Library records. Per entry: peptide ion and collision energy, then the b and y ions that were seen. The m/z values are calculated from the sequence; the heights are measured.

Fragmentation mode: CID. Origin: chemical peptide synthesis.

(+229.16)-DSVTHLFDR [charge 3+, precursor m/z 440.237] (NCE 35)
175.119,38 [y1]
219.111,2 [y3^2]
290.146,6 [y2]
344.182,58 [y5^2]
345.197,17 [b1]
385.206,95 [b5^2]
394.706,18 [y6^2]
432.229,45 [b2]
437.214,4 [y3]
487.756,12 [y8^2]
515.282,7 [b7^2]
531.298,31 [b3]
550.298,100 [y4]
572.795,49 [b8^2]
632.345,52 [b4]
687.357,17 [y5]
769.404,6 [b5]
788.405,3 [y6]

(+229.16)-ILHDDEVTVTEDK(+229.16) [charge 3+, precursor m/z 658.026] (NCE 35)
343.254,1 [b1]
361.200,4 [y4^2]
376.276,24 [y1]
410.734,1 [y5^2]
412.229,10 [b5^2]
456.338,3 [b2]
461.258,3 [y6^2]
476.750,39 [b6^2]
491.303,49 [y2]
526.285,41 [b7^2]
575.314,3 [y8^2]
576.809,54 [b8^2]
593.397,4 [b3]
620.345,46 [y3]
626.343,36 [b9^2]
676.867,30 [b10^2]
708.424,4 [b4]
721.393,100 [y4]
741.388,30 [b11^2]
798.901,17 [b12^2]
820.461,24 [y5]
823.451,3 [b5]
921.509,24 [y6]
952.494,3 [b6]
1020.577,1 [y7]
1051.562,7 [b7]
1251.678,1 [b9]

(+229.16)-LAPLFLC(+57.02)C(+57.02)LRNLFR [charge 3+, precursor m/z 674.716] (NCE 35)
275.161,5 [y4^2]
322.187,7 [y2]
343.254,20 [b1]
409.753,4 [y6^2]
414.291,28 [b2]
435.271,4 [y3]
489.769,8 [y7^2]
511.344,5 [b3]
549.314,16 [y4]
569.784,16 [y8^2]
624.428,41 [b4]
626.326,7 [y9^2]
699.860,3 [y10^2]
737.417,19 [b10^2]
756.402,1 [y11^2]
771.497,42 [b5]
794.439,32 [b11^2]
804.929,58 [y12^2]
818.500,1 [y6]
840.447,64 [y13^2]
850.981,59 [b12^2]
884.581,18 [b6]
924.515,100 [b13^2]
978.530,1 [y7]
1044.611,4 [b7]
1204.642,1 [b8]

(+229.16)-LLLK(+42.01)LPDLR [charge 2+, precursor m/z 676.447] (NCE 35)
288.203,100 [y2]
343.254,45 [b1]
370.268,4 [b4^2]
403.230,1 [y3]
456.338,38 [b2]
500.283,21 [y4]
569.422,27 [b3]
589.392,1 [b8^2]
613.367,17 [y5]
739.528,46 [b4]
783.472,20 [y6]
852.612,45 [b5]
896.556,20 [y7]
1009.640,17 [y8]
1064.692,28 [b7]
1177.776,3 [b8]

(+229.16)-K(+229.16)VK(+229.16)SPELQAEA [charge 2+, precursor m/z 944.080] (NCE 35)
531.277,1 [y5]
587.428,10 [b1]
601.335,1 [y9^2]
614.423,2 [b5^2]
678.945,54 [b6^2]
686.497,5 [b2]
735.487,35 [b7^2]
757.373,6 [y7]
799.516,96 [b8^2]
835.034,56 [b9^2]
844.405,3 [y8]
899.556,100 [b10^2]
1043.754,8 [b3]
1130.786,7 [b4]
1201.663,6 [y9]
1300.731,6 [y10]
1356.882,3 [b6]
1469.966,3 [b7]

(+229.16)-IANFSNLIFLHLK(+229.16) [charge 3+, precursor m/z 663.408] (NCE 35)
313.713,32 [y3^2]
343.254,3 [b1]
370.255,8 [y4^2]
376.276,61 [y1]
414.291,3 [b2]
443.789,18 [y5^2]
489.360,82 [y2]
500.331,11 [y6^2]
528.334,10 [b3]
556.873,9 [y7^2]
613.895,4 [y8^2]
626.419,100 [y3]
675.403,6 [b4]
730.945,8 [y10^2]
739.503,31 [y4]
750.432,42 [b11^2]
762.435,4 [b5]
787.966,2 [y11^2]
806.974,26 [b12^2]
823.485,6 [y12^2]
876.478,26 [b6]
886.571,40 [y5]
989.562,21 [b7]
999.655,8 [y6]
1102.646,11 [b8]
1249.714,6 [b9]
1362.798,10 [b10]

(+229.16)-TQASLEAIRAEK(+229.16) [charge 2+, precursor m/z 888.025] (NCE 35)
331.218,17 [b1]
376.276,42 [y1]
459.276,33 [b2]
505.318,12 [y2]
530.314,29 [b3]
576.355,27 [y3]
600.351,29 [b9^2]
617.346,33 [b4]
623.372,8 [y9^2]
635.869,6 [b10^2]
658.890,20 [y10^2]
700.391,83 [b11^2]
722.920,14 [y11^2]
730.430,27 [b5]
732.457,32 [y4]
845.541,23 [y5]
859.472,100 [b6]
916.578,68 [y6]
930.509,32 [b7]
1043.593,21 [b8]
1045.620,32 [y7]
1158.704,21 [y8]
1199.695,20 [b9]
1245.736,38 [y9]
1270.732,5 [b10]
1316.774,29 [y10]
1399.774,41 [b11]
1444.832,23 [y11]

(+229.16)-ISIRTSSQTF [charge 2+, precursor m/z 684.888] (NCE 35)
267.134,11 [y2]
343.254,30 [b1]
400.763,6 [b5^2]
413.706,2 [y7^2]
430.286,22 [b2]
444.279,8 [b6^2]
470.248,8 [y8^2]
487.795,12 [b7^2]
513.764,2 [y9^2]
543.370,23 [b3]
551.825,70 [b8^2]
602.348,100 [b9^2]
670.304,28 [y6]
699.471,6 [b4]
800.519,3 [b5]
826.405,16 [y7]
887.551,5 [b6]
939.489,25 [y8]
974.583,8 [b7]
1026.521,91 [y9]
1102.642,14 [b8]
1203.689,3 [b9]

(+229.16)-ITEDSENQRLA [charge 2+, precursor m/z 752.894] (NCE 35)
343.254,12 [b1]
359.240,2 [y3]
444.302,6 [b2]
487.299,3 [y4]
573.345,14 [b3]
601.342,21 [y5]
651.828,47 [b9^2]
688.371,100 [b4]
708.370,19 [b10^2]
730.384,11 [y6]
775.404,6 [b5]
817.416,93 [y7]
904.446,22 [b6]
932.443,14 [y8]
1018.489,9 [b7]
1061.486,6 [y9]
1146.548,5 [b8]
1162.533,33 [y10]

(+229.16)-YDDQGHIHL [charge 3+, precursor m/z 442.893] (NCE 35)
132.102,5 [y1]
260.156,5 [y4^2]
269.161,6 [y2]
288.666,6 [y5^2]
352.696,15 [y6^2]
382.245,8 [y3]
393.234,11 [b1]
410.209,17 [y7^2]
473.217,11 [b6^2]
508.260,21 [b2]
519.304,6 [y4]
529.759,7 [b7^2]
576.325,18 [y5]
598.288,100 [b8^2]
623.287,49 [b3]
751.346,3 [b4]
808.367,3 [b5]
1058.510,3 [b7]